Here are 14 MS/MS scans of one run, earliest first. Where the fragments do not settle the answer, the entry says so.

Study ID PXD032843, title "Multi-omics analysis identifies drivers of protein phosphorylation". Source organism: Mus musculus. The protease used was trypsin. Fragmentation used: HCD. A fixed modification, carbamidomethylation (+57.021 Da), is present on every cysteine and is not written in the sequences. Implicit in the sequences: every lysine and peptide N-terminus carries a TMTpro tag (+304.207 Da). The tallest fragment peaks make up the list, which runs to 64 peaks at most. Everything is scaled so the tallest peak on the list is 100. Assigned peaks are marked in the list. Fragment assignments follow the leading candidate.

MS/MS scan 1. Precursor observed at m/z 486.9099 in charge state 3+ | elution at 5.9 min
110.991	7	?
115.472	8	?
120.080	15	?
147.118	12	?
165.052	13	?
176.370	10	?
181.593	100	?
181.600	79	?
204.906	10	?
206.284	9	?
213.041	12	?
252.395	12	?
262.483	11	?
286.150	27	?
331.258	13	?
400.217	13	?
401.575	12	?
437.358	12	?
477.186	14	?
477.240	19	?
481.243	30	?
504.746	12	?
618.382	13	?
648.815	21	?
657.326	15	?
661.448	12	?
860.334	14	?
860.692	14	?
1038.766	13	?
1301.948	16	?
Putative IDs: unidentified

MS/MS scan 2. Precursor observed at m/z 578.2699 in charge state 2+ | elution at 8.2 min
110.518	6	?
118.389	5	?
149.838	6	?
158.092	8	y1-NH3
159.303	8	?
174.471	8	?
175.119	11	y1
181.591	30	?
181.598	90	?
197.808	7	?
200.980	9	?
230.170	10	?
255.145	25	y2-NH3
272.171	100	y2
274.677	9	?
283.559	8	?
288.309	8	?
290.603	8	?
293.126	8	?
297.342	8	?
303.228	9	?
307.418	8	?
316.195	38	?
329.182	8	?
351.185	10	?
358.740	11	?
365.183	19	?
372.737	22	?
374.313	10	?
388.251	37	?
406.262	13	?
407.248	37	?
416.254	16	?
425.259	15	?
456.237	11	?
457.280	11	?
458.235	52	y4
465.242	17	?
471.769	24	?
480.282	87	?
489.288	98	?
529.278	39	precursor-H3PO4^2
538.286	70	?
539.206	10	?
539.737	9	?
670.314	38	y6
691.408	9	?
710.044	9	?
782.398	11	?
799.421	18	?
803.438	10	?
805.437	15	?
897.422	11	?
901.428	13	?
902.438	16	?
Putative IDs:
1. T[+79.9663]PDGEPR (confidence 75%)

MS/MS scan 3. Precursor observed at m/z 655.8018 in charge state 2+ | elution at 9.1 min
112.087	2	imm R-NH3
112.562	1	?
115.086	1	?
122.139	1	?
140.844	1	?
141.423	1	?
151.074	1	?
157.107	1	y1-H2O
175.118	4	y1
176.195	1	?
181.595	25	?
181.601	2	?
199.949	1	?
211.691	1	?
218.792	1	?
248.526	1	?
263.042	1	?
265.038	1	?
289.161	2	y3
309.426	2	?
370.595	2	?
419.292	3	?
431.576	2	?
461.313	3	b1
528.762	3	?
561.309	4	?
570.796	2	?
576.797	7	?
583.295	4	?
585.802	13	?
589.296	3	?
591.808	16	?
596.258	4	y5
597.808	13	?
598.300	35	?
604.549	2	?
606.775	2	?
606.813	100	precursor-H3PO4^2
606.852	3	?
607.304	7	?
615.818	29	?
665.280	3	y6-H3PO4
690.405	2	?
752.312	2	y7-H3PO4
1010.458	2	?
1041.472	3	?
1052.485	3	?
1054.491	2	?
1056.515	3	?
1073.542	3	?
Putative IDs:
1. RSS[+79.9663]CFGGR (confidence 30%)
2. RS[+79.9663]SCFGGR (confidence 10%)

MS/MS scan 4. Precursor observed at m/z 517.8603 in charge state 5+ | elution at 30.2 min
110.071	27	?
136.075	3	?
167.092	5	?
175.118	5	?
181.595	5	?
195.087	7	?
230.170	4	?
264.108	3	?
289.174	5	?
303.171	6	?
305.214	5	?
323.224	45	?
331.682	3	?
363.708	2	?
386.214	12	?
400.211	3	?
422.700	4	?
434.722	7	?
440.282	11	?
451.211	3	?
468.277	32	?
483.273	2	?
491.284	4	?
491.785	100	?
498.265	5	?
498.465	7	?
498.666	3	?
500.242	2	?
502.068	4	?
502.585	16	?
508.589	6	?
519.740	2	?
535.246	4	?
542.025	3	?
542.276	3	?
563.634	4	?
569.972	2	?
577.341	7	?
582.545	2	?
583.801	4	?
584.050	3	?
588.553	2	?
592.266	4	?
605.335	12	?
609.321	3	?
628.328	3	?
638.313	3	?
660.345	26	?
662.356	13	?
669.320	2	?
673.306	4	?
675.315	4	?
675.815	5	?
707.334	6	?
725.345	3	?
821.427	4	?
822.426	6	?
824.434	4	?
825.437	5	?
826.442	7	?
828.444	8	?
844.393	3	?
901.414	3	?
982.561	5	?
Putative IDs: no peptide assigned

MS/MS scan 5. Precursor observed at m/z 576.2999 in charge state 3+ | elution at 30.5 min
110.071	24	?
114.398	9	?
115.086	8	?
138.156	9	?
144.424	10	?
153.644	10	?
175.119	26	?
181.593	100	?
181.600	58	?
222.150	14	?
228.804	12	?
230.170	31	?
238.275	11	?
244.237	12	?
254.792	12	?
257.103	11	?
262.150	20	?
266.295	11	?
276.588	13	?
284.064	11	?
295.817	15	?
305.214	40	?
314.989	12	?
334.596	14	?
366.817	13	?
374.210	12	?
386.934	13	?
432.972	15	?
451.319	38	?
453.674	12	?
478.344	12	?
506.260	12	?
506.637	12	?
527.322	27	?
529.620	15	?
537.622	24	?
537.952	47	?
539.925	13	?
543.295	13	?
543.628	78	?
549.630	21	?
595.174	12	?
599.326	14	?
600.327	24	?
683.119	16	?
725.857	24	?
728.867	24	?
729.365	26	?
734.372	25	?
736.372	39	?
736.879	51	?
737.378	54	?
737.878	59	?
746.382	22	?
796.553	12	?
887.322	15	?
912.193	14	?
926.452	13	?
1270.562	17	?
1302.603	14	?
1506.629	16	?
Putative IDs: unassigned

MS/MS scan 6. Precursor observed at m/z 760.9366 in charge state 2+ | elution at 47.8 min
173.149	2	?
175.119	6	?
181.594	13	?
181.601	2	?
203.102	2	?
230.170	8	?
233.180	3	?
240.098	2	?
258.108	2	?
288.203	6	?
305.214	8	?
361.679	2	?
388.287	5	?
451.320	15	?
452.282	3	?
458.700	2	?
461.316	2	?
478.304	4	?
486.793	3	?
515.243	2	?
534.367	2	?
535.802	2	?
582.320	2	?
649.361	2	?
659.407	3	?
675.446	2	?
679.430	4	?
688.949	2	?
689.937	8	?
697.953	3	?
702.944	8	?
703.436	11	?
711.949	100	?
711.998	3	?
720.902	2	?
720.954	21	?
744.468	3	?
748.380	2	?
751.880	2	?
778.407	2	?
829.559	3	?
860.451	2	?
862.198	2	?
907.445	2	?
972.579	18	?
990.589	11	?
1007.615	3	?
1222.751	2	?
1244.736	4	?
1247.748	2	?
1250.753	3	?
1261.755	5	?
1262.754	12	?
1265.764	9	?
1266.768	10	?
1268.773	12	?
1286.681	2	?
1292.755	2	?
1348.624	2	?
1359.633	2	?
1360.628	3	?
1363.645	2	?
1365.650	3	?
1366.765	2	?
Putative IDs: no confident match

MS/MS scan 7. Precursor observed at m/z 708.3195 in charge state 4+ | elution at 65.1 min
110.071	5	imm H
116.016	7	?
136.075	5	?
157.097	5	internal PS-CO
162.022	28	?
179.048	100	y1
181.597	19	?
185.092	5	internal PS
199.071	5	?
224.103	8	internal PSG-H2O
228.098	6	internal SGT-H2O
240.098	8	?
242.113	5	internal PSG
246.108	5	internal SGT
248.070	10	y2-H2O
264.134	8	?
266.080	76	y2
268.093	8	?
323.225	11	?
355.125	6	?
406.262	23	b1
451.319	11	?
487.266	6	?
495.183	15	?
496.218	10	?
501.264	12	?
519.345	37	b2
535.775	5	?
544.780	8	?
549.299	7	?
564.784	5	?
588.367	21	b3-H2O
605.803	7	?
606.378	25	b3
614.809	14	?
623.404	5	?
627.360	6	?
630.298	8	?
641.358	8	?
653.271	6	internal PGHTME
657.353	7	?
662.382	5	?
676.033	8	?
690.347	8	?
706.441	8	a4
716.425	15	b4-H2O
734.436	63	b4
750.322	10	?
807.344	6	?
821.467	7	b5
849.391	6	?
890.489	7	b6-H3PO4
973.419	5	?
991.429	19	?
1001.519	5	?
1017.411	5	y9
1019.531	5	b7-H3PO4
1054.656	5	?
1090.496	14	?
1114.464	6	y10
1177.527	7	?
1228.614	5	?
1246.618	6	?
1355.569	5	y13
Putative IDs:
1. TLSQSS[+79.9663]ESGTLPSGPPGHTMEVSC (confidence 70%)
2. TLSQSSES[+79.9663]GTLPSGPPGHTMEVSC (confidence 15%)
3. TLSQSSESGT[+79.9663]LPSGPPGHTMEVSC (confidence 5%)
From protein: Protein NDRG2 (Ndrg2, Q9QYG0)

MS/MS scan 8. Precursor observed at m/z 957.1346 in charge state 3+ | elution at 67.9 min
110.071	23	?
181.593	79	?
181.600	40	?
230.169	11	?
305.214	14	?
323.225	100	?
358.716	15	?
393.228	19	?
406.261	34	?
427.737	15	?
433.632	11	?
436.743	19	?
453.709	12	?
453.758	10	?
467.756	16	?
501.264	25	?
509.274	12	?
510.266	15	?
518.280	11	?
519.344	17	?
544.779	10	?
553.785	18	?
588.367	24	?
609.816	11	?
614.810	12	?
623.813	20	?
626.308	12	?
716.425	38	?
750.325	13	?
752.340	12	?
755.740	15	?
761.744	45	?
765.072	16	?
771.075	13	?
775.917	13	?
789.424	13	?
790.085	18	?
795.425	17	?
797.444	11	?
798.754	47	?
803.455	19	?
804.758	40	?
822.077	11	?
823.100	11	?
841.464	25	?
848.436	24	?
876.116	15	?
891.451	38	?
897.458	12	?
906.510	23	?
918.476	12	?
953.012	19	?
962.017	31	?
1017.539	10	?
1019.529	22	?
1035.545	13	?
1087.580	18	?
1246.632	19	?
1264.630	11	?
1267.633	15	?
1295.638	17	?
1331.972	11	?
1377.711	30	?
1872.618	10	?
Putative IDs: unassigned

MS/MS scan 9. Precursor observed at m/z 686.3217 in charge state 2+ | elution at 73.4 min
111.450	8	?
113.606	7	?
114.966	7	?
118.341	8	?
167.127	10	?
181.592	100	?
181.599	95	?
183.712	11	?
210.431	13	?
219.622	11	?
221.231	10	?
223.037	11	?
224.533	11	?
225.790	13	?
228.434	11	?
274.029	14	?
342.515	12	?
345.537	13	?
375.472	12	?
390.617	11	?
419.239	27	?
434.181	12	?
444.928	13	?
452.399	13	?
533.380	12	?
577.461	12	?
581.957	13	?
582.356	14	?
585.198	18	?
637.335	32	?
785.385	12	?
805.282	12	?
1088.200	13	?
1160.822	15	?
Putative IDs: no confident match

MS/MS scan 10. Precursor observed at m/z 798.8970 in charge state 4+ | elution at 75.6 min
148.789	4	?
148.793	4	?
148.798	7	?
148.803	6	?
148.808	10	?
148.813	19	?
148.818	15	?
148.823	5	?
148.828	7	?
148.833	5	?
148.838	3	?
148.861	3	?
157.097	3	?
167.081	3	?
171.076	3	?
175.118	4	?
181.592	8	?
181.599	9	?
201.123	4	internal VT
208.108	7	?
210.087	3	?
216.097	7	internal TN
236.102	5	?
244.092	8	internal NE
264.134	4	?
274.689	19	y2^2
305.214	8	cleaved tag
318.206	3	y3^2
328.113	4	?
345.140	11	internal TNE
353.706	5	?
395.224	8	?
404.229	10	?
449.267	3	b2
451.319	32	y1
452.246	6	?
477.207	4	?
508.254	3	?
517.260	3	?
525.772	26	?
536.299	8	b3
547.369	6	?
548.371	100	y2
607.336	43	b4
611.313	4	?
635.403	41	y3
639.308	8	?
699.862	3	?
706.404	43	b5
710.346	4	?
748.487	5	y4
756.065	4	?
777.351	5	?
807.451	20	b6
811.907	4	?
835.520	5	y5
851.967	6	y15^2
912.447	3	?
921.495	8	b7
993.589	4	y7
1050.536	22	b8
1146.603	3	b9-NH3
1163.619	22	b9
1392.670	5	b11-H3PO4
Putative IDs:
1. GSSAVTNELCS[+79.9663]PPGSSNVAGTSLSPK (confidence 95%)
PTMs: phosphorylation on S11
Backbone bonds with an ion: 15 of 25
From protein: Nascent polypeptide-associated complex subunit alpha, muscle-specific form (Naca, P70670)

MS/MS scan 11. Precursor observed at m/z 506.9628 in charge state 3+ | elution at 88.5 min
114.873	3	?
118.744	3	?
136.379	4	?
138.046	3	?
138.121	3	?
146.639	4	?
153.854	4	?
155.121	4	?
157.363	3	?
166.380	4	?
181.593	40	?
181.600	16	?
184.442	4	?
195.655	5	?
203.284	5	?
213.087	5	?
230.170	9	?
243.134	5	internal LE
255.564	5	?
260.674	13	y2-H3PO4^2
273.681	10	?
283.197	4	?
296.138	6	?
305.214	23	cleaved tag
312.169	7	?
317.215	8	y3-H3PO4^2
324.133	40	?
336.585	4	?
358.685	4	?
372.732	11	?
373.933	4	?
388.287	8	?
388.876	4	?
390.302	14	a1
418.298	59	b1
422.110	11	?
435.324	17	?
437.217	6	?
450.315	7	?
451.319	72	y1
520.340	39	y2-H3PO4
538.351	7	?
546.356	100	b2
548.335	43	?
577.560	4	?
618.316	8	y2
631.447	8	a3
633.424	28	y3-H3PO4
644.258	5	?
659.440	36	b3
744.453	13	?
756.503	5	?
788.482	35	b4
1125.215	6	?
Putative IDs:
1. LQLELS[+79.9663]K (confidence 95%)
PTMs: phosphorylation on S6
Backbone bonds with an ion: 6 of 6
From protein: Prelamin-A/C (Lmna, P48678)

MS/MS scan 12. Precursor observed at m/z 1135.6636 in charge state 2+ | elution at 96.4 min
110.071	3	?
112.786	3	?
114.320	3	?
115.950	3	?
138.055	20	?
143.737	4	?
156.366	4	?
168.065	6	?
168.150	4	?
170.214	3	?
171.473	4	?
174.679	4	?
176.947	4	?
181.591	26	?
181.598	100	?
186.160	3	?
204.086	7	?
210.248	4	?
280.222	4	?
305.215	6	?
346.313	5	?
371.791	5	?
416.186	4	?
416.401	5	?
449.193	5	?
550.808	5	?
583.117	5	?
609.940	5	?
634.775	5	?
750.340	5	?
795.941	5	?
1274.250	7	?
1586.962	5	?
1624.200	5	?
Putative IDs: unknown

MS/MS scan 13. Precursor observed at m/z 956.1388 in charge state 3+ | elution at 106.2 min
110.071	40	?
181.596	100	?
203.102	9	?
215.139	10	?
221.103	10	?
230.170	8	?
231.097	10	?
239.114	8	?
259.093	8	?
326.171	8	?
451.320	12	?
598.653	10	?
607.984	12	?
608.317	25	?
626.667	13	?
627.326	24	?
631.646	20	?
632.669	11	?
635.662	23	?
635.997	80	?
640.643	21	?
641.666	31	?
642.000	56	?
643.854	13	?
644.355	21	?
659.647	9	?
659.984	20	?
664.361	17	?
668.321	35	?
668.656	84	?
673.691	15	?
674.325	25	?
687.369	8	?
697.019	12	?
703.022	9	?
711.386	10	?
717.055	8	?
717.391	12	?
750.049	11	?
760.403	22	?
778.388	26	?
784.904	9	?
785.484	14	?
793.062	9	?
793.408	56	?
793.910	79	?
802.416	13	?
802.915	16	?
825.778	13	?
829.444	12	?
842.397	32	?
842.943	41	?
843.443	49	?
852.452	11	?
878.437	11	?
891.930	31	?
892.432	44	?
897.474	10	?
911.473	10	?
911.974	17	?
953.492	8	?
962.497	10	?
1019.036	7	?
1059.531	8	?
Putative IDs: no reliable match

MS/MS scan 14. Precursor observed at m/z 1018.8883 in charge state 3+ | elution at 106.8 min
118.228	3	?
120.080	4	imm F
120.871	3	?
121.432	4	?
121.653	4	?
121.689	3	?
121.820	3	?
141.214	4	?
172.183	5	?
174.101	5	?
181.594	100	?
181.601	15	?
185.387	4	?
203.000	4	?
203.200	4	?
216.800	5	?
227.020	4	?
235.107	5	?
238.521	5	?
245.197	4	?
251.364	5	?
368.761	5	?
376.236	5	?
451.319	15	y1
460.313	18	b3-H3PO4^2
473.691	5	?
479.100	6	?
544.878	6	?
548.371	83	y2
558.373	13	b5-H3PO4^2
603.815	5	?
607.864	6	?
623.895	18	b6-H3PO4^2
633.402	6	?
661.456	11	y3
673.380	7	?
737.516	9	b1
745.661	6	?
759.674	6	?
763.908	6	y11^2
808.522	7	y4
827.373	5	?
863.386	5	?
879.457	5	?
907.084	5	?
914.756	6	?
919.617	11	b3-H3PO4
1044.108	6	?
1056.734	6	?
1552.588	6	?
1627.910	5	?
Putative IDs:
1. KLS[+79.9663]PVMPSPGSSFDQFLPK (confidence 99%)
PTMs: phosphorylation on S3
Backbone bonds with an ion: 6 of 18
From protein: LIM domain only 7 (Lmo7, A0AAQ4VMW3)